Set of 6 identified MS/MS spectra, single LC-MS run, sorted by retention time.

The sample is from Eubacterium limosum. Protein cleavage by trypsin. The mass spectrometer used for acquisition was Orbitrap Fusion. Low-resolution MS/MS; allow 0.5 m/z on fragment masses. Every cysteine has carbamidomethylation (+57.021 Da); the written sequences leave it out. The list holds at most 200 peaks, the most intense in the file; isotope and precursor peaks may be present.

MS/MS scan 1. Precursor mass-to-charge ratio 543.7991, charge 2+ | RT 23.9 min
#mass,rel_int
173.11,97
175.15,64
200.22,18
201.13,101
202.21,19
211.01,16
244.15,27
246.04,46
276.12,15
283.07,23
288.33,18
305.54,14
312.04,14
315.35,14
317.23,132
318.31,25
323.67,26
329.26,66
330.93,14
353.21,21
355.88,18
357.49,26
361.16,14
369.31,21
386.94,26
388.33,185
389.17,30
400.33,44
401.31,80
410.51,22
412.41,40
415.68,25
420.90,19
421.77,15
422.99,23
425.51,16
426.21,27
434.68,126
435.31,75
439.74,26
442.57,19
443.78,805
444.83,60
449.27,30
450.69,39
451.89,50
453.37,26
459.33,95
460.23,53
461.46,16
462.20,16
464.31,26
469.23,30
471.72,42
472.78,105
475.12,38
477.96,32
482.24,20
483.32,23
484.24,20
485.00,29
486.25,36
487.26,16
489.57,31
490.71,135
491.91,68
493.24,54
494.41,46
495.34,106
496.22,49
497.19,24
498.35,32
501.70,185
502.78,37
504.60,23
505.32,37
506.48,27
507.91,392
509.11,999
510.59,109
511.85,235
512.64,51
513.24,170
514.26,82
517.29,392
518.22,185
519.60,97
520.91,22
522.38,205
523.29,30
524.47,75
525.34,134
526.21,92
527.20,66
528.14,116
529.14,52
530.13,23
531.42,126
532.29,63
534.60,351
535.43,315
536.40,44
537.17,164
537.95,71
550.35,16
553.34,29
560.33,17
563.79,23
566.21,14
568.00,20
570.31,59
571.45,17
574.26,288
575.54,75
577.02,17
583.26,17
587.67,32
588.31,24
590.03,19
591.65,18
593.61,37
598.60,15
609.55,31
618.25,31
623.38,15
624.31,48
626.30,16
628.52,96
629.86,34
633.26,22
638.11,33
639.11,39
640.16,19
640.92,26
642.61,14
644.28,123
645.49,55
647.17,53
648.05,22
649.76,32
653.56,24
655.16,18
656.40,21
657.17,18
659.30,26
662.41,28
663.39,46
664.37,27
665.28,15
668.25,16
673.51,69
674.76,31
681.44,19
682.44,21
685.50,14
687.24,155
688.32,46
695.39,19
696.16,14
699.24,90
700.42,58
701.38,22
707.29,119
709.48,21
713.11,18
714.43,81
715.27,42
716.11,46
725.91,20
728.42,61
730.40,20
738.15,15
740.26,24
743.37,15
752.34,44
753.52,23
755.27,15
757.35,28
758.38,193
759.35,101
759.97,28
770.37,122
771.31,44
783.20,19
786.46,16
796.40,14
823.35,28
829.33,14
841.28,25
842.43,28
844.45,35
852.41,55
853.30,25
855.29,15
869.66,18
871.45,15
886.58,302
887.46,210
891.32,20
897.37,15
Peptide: TVQALDAAAAR, probability 99%
Mods: none | Measured neutral mass: 1085.584 Da
Assigned peaks: 173.11 a2, 175.15 y1, 201.13 b2, 246.04 y2, 317.23 y3, 388.33 y4, 389.17 y4 13C, 443.78 y9 2+, 459.33 y5, 495.34 b5-H2O, 513.24 b5, 534.60 precursor-H2O 2+, 574.26 y6, 687.24 y7, 688.32 y7 13C, 699.24 b7, 752.34 b8-H2O, 753.52 b8-H2O 13C, 758.38 y8, 759.35 y8 13C, 770.37 b8, 771.31 b8 13C, 823.35 b9-H2O, 886.58 y9, 887.46 y9 13C

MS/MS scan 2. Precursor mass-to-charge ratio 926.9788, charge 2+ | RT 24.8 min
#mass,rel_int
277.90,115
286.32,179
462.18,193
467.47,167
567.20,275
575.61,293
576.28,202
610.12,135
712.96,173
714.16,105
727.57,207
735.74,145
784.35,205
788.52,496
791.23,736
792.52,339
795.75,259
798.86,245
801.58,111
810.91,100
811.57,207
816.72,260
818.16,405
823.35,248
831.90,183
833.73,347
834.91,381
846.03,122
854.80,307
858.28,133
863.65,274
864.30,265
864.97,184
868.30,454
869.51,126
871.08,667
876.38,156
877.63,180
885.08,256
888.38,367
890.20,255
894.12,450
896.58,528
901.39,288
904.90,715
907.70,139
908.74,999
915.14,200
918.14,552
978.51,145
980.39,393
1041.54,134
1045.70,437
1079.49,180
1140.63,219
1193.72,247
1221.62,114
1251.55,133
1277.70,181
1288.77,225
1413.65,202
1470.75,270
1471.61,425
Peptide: VAVIGYGSQGHAHALNMK, probability 99%
Mods: none | Organism: Eubacterium limosum | Measured neutral mass: 1851.943 Da
Assigned peaks: 576.28 y5, 784.35 y7, 788.52 b16 2+, 792.52 y15 2+, 877.63 y17 2+, 918.14 precursor-H2O 2+, 978.51 y9, 1140.63 b12, 1193.72 y11, 1277.70 b13, 1413.65 y13, 1470.75 y14

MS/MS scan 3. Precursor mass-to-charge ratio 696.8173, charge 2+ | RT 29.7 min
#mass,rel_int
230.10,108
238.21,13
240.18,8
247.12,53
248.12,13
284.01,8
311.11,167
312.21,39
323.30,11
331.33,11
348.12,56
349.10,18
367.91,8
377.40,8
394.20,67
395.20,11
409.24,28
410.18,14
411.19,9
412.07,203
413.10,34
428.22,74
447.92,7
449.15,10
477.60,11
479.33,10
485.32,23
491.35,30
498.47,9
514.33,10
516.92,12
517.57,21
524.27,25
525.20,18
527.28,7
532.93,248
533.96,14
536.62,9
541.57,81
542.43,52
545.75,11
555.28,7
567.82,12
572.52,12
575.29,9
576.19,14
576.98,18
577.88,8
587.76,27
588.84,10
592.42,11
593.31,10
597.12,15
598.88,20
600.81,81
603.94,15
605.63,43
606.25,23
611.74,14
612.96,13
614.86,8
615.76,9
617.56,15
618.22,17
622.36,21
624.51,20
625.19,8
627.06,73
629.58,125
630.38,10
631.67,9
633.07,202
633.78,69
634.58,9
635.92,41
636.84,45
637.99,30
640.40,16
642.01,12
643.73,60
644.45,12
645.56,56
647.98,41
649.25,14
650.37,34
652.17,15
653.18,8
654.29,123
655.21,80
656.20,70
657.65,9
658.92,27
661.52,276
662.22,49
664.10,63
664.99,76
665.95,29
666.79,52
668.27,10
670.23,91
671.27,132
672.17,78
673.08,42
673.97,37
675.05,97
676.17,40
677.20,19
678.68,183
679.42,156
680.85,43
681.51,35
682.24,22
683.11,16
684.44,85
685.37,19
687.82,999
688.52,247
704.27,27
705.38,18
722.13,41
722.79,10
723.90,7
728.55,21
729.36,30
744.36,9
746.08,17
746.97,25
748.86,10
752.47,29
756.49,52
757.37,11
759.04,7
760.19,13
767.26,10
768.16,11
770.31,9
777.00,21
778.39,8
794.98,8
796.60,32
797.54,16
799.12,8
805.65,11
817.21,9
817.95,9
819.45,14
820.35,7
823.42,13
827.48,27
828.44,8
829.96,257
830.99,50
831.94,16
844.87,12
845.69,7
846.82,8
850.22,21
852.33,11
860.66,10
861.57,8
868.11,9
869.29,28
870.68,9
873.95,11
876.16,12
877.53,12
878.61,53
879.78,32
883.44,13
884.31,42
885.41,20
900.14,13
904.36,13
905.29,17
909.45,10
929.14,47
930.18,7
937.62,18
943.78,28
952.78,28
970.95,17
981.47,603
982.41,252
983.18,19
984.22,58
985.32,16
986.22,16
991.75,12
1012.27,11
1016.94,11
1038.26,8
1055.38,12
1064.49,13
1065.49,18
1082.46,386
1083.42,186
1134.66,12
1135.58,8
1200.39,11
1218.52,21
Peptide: YM(ox)TPGGVFDAYR, probability 99%
Mods: oxidation on M2 | Organism: Eubacterium limosum | Measured neutral mass: 1391.620 Da
Assigned peaks: 311.11 b2, 394.20 b3-H2O, 395.20 b3-H2O 13C, 409.24 y3, 412.07 b3, 413.10 b3 13C, 524.27 y4, 532.93 y10-H2O 2+, 654.29 y5-NH3, 671.27 y5, 687.82 precursor-H2O 2+, 688.52 precursor-NH3 2+, 704.27 b7-H2O, 869.29 b8, 884.31 y8, 885.41 y8 13C, 981.47 y9, 982.41 y9 13C, 1082.46 y10, 1083.42 y10 13C, 1218.52 b11

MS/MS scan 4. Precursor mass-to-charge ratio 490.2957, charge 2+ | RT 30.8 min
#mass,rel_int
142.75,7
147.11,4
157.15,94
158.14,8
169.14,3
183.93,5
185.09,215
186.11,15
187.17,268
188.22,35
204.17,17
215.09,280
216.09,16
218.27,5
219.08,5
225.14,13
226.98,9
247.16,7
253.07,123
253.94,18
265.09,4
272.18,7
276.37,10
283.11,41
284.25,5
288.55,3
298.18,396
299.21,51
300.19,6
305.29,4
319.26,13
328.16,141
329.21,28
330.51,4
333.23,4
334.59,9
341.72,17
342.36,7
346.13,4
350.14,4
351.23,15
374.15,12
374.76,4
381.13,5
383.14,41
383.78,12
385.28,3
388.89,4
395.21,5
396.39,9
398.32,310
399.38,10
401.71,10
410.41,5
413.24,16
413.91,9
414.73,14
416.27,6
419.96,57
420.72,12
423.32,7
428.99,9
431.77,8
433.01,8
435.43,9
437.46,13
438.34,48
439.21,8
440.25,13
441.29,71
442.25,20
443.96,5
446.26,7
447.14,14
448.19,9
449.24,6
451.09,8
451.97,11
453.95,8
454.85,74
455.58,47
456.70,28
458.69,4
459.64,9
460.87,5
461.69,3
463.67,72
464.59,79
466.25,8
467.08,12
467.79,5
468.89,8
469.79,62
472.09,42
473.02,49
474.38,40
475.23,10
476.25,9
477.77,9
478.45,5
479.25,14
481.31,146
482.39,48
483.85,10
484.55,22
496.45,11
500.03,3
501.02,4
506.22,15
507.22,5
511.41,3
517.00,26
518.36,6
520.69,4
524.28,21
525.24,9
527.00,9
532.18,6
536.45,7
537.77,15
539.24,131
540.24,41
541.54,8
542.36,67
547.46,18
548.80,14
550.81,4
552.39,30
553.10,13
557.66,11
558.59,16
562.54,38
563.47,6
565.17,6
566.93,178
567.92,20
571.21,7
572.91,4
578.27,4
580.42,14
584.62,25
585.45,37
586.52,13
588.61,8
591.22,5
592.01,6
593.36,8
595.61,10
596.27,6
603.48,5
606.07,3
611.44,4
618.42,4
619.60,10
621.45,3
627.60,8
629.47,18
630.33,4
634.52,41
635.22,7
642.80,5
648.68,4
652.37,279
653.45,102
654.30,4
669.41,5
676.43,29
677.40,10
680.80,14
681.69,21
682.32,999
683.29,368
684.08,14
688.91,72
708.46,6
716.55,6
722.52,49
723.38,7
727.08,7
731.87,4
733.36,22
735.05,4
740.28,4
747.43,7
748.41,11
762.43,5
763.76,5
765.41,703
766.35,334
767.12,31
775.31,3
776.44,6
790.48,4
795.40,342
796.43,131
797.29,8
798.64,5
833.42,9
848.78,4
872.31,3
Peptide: TLILTSFGK, probability 99%
Mods: none | Measured neutral mass: 978.577 Da
Assigned peaks: 187.17 a2 or y2-NH3, 215.09 b2, 328.16 b3, 438.34 y4, 439.21 y4 13C, 441.29 b4, 442.25 b4 13C, 481.31 precursor-H2O 2+, 524.28 b5-H2O, 525.24 b5-H2O 13C, 539.24 y5, 540.24 y5 13C, 542.36 b5, 652.37 y6, 653.45 y6 13C, 765.41 y7, 766.35 y7 13C

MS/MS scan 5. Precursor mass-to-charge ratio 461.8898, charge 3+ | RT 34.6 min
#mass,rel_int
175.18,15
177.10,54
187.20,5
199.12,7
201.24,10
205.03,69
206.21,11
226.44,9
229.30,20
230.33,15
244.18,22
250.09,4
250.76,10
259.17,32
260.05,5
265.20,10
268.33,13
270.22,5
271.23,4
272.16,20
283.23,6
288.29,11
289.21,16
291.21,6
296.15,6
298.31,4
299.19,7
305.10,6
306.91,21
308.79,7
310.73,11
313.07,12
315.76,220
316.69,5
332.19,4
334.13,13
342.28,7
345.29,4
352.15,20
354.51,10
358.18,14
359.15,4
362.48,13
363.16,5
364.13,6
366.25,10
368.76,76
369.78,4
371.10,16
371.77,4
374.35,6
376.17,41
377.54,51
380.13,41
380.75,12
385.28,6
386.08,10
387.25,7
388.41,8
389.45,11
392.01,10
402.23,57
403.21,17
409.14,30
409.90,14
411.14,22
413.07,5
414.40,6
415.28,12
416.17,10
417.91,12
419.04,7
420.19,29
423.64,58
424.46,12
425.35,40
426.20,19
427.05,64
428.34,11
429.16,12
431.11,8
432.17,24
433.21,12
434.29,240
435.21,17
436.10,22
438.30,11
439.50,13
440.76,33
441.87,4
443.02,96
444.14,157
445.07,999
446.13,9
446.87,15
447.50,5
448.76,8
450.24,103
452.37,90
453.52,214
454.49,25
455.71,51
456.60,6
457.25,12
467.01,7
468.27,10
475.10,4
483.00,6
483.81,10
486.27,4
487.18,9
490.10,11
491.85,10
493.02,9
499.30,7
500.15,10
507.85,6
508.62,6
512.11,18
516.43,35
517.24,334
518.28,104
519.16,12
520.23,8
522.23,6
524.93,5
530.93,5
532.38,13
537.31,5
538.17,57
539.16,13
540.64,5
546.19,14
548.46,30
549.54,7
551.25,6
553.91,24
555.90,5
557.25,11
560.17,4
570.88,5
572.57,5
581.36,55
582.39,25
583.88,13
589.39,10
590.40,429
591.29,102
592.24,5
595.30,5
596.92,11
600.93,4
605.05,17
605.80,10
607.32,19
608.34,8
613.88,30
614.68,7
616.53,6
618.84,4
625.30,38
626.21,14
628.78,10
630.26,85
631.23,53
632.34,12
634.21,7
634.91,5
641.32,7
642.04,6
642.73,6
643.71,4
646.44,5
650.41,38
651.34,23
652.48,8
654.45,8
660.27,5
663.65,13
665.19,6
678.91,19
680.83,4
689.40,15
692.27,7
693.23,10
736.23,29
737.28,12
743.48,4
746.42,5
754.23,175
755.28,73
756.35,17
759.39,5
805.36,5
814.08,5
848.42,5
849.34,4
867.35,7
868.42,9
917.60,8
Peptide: GFFDASELDNLR, probability 99%
Mods: none | Measured neutral mass: 1382.648 Da
Assigned peaks: 177.10 a2, 205.03 b2, 259.17 y4 2+, 315.76 y5 2+, 380.13 y6 2+, 402.23 y3, 403.21 y3 13C, 423.64 y7 2+, 434.29 b8 2+, 450.24 y8-H2O 2+, 517.24 y4, 518.28 y4 13C, 538.17 b5, 539.16 b5 13C, 590.40 y10 2+, 625.30 b6, 626.21 b6 13C, 630.26 y5, 736.23 b7-H2O, 737.28 b7-H2O 13C, 754.23 b7, 755.28 b7 13C

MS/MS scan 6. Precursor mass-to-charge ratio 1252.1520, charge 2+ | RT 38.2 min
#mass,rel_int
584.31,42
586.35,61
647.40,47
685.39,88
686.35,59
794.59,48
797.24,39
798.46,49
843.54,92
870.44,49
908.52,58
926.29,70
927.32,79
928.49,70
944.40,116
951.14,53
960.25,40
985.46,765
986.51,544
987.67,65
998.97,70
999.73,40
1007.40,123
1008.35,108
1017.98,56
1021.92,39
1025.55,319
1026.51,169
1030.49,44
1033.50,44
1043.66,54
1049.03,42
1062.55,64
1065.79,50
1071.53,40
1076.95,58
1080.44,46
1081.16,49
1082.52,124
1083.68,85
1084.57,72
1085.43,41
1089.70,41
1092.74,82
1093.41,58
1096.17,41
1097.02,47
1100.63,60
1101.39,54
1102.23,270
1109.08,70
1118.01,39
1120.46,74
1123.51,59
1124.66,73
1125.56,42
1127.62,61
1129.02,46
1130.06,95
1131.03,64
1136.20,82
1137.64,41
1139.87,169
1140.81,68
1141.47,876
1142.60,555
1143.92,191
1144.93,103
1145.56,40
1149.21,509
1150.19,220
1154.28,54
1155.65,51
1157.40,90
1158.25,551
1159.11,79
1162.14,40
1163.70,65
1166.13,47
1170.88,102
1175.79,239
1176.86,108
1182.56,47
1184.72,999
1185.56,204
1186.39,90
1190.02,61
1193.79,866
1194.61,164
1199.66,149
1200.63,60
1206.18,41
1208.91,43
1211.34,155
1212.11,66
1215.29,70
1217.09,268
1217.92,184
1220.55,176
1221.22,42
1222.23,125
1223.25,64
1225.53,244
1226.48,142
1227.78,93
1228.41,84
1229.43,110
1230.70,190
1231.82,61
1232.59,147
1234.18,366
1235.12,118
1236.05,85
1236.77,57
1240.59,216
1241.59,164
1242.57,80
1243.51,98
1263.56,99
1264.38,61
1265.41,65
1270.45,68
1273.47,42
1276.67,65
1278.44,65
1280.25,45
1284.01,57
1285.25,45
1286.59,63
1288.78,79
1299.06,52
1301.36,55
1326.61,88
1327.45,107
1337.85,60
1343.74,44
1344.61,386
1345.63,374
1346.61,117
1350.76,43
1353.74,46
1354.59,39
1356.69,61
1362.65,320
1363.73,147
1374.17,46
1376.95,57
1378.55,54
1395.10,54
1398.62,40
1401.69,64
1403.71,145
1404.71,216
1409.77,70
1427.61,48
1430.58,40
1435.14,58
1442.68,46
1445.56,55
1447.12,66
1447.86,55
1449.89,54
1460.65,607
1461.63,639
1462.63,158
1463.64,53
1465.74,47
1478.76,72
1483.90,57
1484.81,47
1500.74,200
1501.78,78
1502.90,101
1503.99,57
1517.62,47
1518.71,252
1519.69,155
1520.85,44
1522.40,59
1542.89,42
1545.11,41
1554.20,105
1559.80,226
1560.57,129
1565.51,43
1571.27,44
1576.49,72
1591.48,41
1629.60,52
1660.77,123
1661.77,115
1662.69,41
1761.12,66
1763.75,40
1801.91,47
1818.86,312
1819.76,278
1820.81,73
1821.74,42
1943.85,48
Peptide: TIEELVGTTVGYVGVGPDREELAV, probability 99%
Mods: none | Organism: Eubacterium limosum | Measured neutral mass: 2502.289 Da
Assigned peaks: 685.39 b6, 944.40 b9, 985.46 y9, 986.51 y9 13C, 1025.55 b10-H2O, 1026.51 b10-H2O 13C, 1082.52 b11-H2O, 1083.68 b11-H2O 13C, 1123.51 y11-H2O, 1141.47 y11, 1142.60 y11 13C, 1158.25 b22 2+, 1193.79 b23 2+, 1240.59 y12, 1241.59 y12 13C, 1263.56 b12, 1264.38 b12 13C, 1344.61 b13-H2O, 1345.63 b13-H2O 13C, 1362.65 b13, 1363.73 b13 13C, 1401.69 b14-H2O, 1403.71 y13, 1442.68 y14-H2O, 1460.65 y14, 1461.63 y14 13C, 1500.74 b15-H2O, 1501.78 b15-H2O 13C, 1518.71 b15, 1519.69 b15 13C, 1559.80 y15, 1660.77 y16, 1661.77 y16 13C, 1818.86 y18, 1819.76 y18 13C